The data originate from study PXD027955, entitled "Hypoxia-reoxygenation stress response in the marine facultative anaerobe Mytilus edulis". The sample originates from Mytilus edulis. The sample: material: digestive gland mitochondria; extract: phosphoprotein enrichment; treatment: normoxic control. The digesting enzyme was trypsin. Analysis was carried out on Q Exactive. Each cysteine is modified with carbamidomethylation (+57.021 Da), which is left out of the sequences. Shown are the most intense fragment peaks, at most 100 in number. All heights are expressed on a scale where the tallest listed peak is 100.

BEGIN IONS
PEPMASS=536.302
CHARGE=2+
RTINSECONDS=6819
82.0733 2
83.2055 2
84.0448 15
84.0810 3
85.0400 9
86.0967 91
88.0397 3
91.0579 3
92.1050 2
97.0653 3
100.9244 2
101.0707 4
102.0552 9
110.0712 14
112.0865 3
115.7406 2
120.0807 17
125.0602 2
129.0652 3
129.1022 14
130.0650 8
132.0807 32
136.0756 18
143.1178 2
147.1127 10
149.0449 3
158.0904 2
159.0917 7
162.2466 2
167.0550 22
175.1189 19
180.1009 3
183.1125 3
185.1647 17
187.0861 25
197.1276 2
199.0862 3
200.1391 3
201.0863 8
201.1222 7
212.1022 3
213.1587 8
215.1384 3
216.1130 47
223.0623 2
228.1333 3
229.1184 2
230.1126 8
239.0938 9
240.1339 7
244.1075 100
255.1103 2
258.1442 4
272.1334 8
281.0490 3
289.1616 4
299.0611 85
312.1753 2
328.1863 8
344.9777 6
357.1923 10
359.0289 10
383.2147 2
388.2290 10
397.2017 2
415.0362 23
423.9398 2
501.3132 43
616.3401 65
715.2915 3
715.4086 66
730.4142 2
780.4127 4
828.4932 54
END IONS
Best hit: GWLVDLVNR
Reliability: firm
Other candidates: none
PTMs: none
Elemental formula: C49H78N14O13
Theoretical neutral mass: 1070.5873 Da
Share of listed intensity explained: 57%
Bond coverage: 7 of 8
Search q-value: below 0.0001
Protein's organism: Mytilus edulis
Measured neutral mass: 1070.589 Da
Residues the ladder does not order: G1-W2
Fragment assignments: 244.11 -> b2, 86.10 -> L/I immonium, 715.41 -> y6, 616.34 -> y5, 828.49 -> y7, 216.11 -> a2, 501.31 -> y4, 175.12 -> y1, 185.16 -> internal LV-CO, 388.23 -> y3, 357.19 -> b3, 213.16 -> internal LV, 328.19 -> internal LVD, 272.13 -> y2-NH3, 159.09 -> W immonium, 201.12 -> internal DL-CO, 289.16 -> y2, 112.09 -> R-NH3 immonium, 88.04 -> D immonium, 229.12 -> internal DL, 158.09 -> y1-NH3